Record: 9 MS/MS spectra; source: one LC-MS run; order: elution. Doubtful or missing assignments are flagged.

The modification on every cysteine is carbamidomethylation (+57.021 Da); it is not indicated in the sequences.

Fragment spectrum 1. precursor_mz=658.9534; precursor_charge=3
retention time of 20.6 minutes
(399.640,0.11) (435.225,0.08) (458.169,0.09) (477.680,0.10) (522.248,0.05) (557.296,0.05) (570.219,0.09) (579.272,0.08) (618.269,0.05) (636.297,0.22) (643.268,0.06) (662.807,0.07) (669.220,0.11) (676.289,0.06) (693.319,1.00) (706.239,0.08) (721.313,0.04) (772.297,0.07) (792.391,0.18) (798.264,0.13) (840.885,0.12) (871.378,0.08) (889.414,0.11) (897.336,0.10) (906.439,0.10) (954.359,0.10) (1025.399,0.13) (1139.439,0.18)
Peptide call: no peptide assigned

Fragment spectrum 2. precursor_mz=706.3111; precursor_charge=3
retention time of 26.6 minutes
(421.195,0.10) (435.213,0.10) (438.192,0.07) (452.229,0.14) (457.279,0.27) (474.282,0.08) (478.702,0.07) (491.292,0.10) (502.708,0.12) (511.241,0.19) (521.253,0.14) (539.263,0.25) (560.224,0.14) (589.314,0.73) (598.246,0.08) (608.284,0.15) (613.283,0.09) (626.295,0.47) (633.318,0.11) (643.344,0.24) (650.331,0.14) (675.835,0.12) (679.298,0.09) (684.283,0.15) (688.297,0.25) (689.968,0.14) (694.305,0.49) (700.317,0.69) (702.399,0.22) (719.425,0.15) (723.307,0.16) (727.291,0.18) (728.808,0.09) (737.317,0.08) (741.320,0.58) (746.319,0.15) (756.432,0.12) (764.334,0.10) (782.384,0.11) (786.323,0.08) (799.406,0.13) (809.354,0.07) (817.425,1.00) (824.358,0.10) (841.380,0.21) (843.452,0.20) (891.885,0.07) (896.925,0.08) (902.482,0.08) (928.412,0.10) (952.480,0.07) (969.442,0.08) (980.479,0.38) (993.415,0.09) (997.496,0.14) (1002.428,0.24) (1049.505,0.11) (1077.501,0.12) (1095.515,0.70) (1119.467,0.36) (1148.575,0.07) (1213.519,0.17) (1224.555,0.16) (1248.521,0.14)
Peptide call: unidentified

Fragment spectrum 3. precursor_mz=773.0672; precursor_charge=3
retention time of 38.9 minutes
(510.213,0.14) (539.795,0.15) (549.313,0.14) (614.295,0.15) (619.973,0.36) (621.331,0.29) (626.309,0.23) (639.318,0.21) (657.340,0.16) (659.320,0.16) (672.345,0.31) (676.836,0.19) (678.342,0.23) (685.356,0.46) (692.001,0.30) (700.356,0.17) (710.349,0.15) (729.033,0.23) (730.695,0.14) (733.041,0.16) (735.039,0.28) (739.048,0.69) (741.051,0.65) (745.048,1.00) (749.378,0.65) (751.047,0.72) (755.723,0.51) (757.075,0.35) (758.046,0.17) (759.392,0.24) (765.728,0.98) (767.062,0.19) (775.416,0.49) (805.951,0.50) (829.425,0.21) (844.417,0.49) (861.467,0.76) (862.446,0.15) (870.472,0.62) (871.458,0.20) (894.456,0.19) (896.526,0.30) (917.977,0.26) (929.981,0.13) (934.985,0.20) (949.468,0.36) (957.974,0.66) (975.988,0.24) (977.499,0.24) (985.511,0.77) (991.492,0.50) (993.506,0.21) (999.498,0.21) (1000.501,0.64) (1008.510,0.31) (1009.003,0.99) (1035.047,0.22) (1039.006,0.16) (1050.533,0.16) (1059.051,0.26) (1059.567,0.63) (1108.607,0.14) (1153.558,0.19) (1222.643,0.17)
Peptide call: not identified

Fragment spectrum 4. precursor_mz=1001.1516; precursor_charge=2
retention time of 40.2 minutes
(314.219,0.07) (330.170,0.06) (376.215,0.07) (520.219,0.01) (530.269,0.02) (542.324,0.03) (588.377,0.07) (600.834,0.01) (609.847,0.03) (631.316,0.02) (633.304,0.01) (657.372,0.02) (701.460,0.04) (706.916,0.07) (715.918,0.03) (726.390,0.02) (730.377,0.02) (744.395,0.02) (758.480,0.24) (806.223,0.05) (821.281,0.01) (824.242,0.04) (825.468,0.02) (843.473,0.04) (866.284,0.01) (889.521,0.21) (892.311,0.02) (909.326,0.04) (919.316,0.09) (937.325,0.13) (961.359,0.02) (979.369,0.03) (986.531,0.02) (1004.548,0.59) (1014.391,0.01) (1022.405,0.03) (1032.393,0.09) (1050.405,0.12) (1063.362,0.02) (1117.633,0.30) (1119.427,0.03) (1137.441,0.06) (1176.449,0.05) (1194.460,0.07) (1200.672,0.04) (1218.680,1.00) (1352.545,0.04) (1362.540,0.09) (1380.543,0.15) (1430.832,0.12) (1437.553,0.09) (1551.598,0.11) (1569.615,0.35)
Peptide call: unknown

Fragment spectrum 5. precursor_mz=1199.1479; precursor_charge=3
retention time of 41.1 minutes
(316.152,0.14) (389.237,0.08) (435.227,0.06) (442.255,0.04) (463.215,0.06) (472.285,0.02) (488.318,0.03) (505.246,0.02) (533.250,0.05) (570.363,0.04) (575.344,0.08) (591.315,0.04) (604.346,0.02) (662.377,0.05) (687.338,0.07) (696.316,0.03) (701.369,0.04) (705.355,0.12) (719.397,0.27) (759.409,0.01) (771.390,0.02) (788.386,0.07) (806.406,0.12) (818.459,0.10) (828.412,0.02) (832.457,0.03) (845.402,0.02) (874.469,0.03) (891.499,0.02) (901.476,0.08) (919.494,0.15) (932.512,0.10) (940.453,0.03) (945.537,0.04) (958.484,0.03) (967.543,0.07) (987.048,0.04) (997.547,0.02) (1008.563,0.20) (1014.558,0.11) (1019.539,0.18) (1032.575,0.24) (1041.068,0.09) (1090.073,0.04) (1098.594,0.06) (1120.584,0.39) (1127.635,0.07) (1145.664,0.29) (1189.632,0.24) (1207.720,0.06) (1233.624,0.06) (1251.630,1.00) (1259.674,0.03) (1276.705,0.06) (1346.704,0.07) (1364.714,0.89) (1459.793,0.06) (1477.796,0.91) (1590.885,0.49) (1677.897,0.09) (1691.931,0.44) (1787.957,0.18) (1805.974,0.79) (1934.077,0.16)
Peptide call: no reliable match
Some peaks fit a peptide that may have been co-isolated: TVDFKNTLLIMTSNVGSSVIEK/2 at m/z 1198.64, with b3+ 316.152, y3+ 389.237, b4+ 463.215, y5+ 575.344, b5+ 591.315, b6+ 705.355, y7+ 719.397, b7+ 806.406, y8+ 818.459, b8+ 919.494, y10+ 1019.539, b9+ 1032.575, y11+ 1120.584, b10+ 1145.664, y12+ 1251.630, b11+ 1276.705, y13+ 1364.714, y14+ 1477.796, y15+ 1590.885, b15+ 1677.897, y16+ 1691.931, y17+ 1805.974

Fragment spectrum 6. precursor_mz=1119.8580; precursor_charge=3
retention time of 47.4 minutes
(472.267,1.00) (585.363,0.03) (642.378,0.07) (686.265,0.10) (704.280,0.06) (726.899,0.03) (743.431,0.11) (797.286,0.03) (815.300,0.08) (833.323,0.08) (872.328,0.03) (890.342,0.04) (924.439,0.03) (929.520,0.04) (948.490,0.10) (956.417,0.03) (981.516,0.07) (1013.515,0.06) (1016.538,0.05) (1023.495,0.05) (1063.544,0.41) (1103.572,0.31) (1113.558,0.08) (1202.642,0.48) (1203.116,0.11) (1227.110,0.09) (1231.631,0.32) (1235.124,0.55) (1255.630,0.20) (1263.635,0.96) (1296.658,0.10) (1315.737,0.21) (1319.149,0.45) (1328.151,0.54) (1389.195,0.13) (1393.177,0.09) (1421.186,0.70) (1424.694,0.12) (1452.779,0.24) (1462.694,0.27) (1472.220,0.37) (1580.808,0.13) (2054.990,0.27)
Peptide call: unassigned

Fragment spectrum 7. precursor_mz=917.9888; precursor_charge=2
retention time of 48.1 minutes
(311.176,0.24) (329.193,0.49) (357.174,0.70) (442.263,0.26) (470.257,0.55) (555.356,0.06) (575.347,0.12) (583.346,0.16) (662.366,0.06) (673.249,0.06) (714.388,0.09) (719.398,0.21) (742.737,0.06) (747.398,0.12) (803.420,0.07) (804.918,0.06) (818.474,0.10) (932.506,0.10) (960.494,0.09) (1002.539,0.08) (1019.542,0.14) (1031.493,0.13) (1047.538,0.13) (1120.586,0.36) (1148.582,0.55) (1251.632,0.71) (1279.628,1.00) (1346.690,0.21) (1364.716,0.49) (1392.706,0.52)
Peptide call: no confident match

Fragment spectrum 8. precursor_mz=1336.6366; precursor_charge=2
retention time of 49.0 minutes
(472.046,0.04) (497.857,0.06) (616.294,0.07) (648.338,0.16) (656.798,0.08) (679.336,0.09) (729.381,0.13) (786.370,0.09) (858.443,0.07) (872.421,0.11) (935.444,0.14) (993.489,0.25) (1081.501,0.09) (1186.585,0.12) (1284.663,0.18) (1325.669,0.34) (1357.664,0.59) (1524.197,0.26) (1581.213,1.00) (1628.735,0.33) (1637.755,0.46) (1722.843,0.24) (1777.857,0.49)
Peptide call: unidentified

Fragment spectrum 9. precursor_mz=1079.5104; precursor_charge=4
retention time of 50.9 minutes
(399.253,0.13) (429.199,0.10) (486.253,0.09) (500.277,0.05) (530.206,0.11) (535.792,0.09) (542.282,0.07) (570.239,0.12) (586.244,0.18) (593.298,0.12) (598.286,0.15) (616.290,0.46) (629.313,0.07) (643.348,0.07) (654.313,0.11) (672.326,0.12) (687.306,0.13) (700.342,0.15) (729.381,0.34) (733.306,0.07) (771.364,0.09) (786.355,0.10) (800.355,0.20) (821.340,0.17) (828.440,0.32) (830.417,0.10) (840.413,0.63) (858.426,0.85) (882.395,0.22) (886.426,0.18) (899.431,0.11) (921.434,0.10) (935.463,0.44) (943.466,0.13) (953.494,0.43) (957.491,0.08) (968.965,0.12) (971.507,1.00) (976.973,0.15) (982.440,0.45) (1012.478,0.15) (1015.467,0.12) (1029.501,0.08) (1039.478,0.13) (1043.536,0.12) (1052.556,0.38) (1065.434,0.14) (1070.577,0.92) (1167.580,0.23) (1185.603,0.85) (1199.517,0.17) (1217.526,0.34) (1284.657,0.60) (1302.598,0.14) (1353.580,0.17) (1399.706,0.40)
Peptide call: no confident match

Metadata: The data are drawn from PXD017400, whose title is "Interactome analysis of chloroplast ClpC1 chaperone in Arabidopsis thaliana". Derived from Arabidopsis thaliana. Strep-Tactin XT affinity purification, SDS-PAGE, 6 gel slices per lane, in-gel trypsin digestion, nanoLC C18 100 min gradient, Q Exactive data-dependent MS/MS. Sample details: material: rosette leaf, StrepTactin affinity eluate. Cleaved with trypsin. Run on Q Exactive.